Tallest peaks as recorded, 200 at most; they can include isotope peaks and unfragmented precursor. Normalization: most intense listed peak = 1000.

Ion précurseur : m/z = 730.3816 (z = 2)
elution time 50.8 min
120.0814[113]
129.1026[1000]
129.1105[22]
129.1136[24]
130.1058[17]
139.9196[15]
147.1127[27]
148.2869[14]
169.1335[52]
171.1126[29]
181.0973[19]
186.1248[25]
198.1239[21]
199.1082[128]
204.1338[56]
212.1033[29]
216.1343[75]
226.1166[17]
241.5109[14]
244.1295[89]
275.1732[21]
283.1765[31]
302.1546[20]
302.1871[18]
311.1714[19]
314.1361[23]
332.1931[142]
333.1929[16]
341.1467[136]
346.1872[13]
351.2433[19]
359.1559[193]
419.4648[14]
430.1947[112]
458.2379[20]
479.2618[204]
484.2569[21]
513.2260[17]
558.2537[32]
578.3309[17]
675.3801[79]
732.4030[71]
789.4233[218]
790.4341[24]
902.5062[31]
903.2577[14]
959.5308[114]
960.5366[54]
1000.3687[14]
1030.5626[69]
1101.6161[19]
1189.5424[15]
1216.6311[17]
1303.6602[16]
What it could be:
  [Carbamidomethyl]-VSDAAGLGGPVFGAGK - 0.90
Modifications: carbamidomethylation on the N-terminus
Molecular formula: C64H102N18O21
Calculated mass: 1458.7467 Da
Error: +1.3 ppm
Explained intensity: 84%
Cleavages seen: 15 of 15
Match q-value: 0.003
Measured neutral mass: 1458.749 Da
Order not fixed by the main ion series: none
Fragment assignments: 147.1127 = y1 | 204.1338 = y2 | 275.1732 = y3 | 332.1931 = y4 | 479.2618 = y5 | 578.3309 = y6 | 675.3801 = y7 | 732.4030 = y8 | 789.4233 = y9 | 902.5062 = y10 | 959.5308 = y11 | 1030.5626 = y12 | 1101.6161 = y13 | 1216.6311 = y14 | 1303.6602 = y15 | 244.1295 = b2 | 359.1559 = b3 | 430.1947 = b4 | 558.2537 = b6 | 186.1248 = y2-H2O | 226.1166 = b2-H2O | 341.1467 = b3-H2O | 129.1026 = a1 | 216.1343 = a2 | 171.1126 = GL internal | 212.1033 = GGP internal | 311.1714 = GGPV internal | 120.0814 = F immonium | 130.1058 = a1 13C | 333.1929 = y4 13C | 960.5366 = y11 13C

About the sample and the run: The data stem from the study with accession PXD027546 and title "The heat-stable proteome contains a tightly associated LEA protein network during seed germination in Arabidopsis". Sampled organism(s): Arabidopsis thaliana. Sample conditions: strain: Col-0; genotype: wild type; extract: heat-stable protein fraction. Digestion: trypsin. The peptide ions were fragmented by HCD; the mass spectrometer was Q Exactive HF.